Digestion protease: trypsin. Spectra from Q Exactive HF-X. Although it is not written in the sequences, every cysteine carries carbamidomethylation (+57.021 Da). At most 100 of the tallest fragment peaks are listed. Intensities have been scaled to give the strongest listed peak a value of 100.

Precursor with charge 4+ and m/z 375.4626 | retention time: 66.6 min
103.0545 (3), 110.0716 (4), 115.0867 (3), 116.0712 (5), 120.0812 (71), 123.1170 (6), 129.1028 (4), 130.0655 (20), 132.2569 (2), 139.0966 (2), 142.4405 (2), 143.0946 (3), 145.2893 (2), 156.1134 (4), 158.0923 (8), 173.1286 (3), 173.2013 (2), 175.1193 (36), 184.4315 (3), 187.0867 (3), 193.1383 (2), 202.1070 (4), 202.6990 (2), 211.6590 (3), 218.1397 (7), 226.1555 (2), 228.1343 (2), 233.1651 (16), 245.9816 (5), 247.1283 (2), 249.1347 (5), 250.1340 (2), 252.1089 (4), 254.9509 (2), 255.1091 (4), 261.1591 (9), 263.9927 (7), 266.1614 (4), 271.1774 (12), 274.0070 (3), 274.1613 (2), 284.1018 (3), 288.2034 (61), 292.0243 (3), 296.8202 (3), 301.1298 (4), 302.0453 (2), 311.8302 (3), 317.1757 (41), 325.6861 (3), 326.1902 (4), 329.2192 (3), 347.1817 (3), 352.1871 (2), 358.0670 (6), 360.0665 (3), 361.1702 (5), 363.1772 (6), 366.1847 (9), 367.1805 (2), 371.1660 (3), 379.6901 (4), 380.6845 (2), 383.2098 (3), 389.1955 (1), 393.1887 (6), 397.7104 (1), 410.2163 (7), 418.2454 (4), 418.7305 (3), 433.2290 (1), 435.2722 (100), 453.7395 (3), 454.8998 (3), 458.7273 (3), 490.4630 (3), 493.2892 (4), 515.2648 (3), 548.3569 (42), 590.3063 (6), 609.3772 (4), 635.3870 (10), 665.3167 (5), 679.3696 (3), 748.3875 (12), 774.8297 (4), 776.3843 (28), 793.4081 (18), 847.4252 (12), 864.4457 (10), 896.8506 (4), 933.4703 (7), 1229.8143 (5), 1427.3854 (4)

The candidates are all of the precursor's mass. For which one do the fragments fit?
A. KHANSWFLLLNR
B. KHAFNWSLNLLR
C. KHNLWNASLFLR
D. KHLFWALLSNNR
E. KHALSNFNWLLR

KHNLWNASLFLR, option C. b and y ions with a match: 2 for A, 3 for B, 11 for C, 3 for D and 3 for E.

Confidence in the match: high
What each peak is: 175.1193 is y1; 288.2034 is y2; 435.2722 is y3; 218.1397 is y3^2+; 548.3569 is y4; 635.3870 is y5; 266.1614 is b2; 493.2892 is b4; 679.3696 is b5; 793.4081 is b6; 864.4457 is b7; 158.0923 is y1-NH3; 271.1774 is y2-NH3; 418.2454 is y3-NH3; 249.1347 is b2-NH3; 363.1772 is b3-NH3; 776.3843 is b6-NH3; 847.4252 is b7-NH3; 933.4703 is b8-H2O; 228.1343 is internal NL; 233.1651 is internal LF-CO; 252.1089 is internal HN; 261.1591 is internal LF; 301.1298 is internal WN; 110.0716 is imm H; 120.0812 is imm F